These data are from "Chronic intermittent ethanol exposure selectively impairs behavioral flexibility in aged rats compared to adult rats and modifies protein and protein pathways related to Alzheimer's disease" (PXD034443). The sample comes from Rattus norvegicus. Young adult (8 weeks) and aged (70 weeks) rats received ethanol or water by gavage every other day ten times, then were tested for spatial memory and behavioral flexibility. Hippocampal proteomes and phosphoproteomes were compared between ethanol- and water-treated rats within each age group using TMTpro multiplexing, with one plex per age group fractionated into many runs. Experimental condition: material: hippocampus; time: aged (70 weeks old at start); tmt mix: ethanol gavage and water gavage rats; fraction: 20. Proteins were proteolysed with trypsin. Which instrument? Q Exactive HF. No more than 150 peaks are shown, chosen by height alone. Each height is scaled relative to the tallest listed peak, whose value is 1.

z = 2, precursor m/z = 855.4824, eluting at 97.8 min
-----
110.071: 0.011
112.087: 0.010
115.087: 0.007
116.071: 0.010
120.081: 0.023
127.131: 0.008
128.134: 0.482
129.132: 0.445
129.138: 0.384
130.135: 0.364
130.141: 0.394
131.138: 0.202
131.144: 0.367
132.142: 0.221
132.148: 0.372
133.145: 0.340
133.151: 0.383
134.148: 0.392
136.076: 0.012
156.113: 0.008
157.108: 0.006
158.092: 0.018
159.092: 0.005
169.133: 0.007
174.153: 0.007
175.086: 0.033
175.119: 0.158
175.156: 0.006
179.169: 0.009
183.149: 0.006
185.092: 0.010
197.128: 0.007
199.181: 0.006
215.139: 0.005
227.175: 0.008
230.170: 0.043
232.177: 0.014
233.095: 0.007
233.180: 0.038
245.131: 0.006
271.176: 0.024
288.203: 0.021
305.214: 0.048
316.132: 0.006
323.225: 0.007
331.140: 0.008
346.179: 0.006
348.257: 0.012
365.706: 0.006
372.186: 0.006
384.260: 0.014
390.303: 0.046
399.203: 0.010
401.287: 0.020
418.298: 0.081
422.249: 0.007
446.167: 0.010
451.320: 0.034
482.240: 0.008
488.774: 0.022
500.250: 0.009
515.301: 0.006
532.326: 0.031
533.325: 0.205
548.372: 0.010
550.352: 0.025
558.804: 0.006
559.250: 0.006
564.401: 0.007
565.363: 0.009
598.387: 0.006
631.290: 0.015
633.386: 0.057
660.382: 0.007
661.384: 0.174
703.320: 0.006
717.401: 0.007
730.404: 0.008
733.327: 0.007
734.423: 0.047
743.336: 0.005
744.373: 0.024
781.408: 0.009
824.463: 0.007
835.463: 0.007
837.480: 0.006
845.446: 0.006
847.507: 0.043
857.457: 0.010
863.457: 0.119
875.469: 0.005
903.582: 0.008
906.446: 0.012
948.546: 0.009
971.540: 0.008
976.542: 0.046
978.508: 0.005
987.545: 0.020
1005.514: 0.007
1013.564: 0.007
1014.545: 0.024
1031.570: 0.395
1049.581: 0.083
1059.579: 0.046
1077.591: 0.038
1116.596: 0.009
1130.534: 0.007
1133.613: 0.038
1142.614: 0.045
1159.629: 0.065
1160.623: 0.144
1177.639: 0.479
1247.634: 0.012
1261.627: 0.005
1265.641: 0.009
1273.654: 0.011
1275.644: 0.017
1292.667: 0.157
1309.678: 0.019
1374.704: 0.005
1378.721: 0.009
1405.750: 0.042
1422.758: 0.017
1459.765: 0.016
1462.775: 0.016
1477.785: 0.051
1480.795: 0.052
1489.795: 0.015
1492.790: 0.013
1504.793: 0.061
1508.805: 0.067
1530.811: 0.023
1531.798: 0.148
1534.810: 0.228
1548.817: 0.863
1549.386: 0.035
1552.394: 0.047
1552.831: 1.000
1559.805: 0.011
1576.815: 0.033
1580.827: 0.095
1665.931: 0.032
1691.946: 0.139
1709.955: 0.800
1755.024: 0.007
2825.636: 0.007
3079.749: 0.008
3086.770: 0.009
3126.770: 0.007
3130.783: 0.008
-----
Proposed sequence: (tmtpro)-LDQW(ox)LTTMLLR [high, 99%]
Formula: C71[13C]7H129N17[15N]2O21S
Calculated mass: 1708.9507 Da
Precursor error: -0.2 ppm
Share of listed intensity explained: 67%
Backbone bonds with an ion: 10 of 10
Stretches of unproven order: none
Fragment matches: 112.087 -> imm. R-NH3; 127.131 -> reporter; 128.134 -> reporter; 129.132 -> reporter; 129.138 -> reporter; 130.135 -> reporter; 130.141 -> reporter; 131.138 -> reporter; 131.144 -> reporter; 132.142 -> reporter; 132.148 -> reporter; 133.145 -> reporter; 133.151 -> reporter; 134.148 -> reporter; 157.108 -> y1-H2O; 158.092 -> y1-NH3; 159.092 -> imm. W; 175.119 -> y1; 271.176 -> y2-NH3; 288.203 -> y2; 305.214 -> cleaved tag; 346.179 -> TML internal; 384.260 -> y3-NH3; 390.303 -> a1; 401.287 -> y3; 418.298 -> b1; 446.167 -> DQW(ox) internal; 515.301 -> y4-NH3; 532.326 -> y4; 533.325 -> b2; 559.250 -> DQW(ox)L internal; 661.384 -> b3; 717.401 -> y6-NH3; 734.423 -> y6; 835.463 -> a4; 845.446 -> b4-H2O; 847.507 -> y7; 863.457 -> b4; 948.546 -> a5; 976.542 -> b5; 1031.570 -> y8-H2O; 1049.581 -> y8; 1059.579 -> b6-H2O; 1077.591 -> b6; 1159.629 -> y9-H2O; 1160.623 -> b7-H2O; 1177.639 -> y9; 1275.644 -> y10-NH3; 1292.667 -> y10; 1309.678 -> b8; 1422.758 -> b9; 1709.955 -> precursor